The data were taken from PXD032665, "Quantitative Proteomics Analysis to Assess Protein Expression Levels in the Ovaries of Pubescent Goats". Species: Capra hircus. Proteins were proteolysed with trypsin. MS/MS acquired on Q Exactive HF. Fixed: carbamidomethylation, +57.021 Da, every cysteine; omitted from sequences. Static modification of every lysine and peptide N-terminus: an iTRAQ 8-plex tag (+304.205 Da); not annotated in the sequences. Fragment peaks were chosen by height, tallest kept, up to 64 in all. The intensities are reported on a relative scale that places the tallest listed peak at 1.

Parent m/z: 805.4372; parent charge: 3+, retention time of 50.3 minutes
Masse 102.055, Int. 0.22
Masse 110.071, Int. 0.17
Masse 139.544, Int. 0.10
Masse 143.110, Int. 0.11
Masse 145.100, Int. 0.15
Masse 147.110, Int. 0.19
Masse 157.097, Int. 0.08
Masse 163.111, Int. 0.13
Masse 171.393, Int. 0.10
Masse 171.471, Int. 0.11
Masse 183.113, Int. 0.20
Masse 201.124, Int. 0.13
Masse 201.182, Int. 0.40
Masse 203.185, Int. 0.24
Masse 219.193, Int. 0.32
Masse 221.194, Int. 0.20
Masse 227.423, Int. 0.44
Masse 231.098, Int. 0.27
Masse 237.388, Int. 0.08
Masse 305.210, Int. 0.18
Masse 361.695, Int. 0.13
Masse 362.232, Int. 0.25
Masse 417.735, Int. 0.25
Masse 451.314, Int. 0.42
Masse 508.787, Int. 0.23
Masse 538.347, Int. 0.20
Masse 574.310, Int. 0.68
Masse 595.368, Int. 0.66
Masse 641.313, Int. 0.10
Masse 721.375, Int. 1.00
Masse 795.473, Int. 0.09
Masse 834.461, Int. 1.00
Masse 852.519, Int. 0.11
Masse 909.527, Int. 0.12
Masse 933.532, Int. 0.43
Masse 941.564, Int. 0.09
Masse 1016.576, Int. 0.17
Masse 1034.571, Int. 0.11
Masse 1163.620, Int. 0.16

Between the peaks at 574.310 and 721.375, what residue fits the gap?
A gap of 147.065 fits phenylalanine (F), residue mass 147.068.

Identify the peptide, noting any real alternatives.
GPDFLVTEVENGGSLGSK
P(correct): 0.99

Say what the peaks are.
m/z 102.055: immonium E
m/z 183.113: int(VT-H2O)
m/z 201.124: int(VT)
m/z 231.098: int(TE)
m/z 305.210: cleaved tag
m/z 362.232: b1
m/z 451.314: y1
m/z 538.347: y2
m/z 574.310: b3
m/z 595.368: y3
m/z 721.375: b4
m/z 834.461: b5
m/z 909.527: y7
m/z 933.532: b6
m/z 1016.576: b7-H2O
m/z 1034.571: b7
m/z 1163.620: b8

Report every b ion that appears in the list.
b1, b3, b4, b5, b6, b7 and b8.